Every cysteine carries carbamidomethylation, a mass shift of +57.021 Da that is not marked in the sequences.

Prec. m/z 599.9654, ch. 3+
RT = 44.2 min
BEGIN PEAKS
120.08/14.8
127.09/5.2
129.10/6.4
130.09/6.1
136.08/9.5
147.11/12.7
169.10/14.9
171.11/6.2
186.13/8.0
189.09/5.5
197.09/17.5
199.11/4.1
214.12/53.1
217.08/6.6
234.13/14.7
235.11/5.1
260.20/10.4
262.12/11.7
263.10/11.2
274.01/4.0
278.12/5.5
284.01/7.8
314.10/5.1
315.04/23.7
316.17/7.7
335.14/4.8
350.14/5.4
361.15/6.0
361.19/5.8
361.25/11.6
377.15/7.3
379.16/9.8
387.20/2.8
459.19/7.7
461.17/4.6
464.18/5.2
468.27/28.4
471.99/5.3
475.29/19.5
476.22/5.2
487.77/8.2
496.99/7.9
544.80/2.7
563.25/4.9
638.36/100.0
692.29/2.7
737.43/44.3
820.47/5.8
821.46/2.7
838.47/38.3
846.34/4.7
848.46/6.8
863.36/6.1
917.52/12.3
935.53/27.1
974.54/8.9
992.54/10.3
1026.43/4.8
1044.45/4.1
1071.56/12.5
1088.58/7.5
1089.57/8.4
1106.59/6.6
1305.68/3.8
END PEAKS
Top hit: VNFDSENGPTVYNTLK, 0.99
Modifications: none
Precursor error: +9.0 ppm
Share of listed intensity explained: 83%
Protein's organism: Homo sapiens
Order not shown by the fragments: V1-N2
Peak labels:
120.08 imm(F)
129.10 y1-H2O
130.09 y1-NH3
136.08 imm(Y)
147.11 y1
171.11 int(PT-CO)
186.13 a2
189.09 int(SE-CO)
197.09 b2-NH3
199.11 int(PT)
214.12 b2
217.08 int(SE)
234.13 int(NF-CO)
235.11 int(FD-CO)
260.20 y2
262.12 int(NF)
263.10 int(FD)
278.12 int(YN)
350.14 int(FDS)
361.15 int(YNT-H2O)
361.19 b3
361.25 y3
377.15 int(NFD)
379.16 int(YNT)
459.19 b4-NH3
464.18 int(NFDS)
468.27 y8 2+
475.29 y4
476.22 b4
487.77 y9-H2O 2+
544.80 y10-H2O 2+
563.25 b5
638.36 y5
692.29 b6
737.43 y6
820.47 y7-H2O
838.47 y7
846.34 b8-NH3
863.36 b8
917.52 y8-H2O
935.53 y8
974.54 y9-H2O
992.54 y9
1088.58 y10-H2O
1089.57 y10-NH3
1106.59 y10

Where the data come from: Sample from Homo sapiens. Digestion protease: trypsin. Fragmentation was carried out by HCD.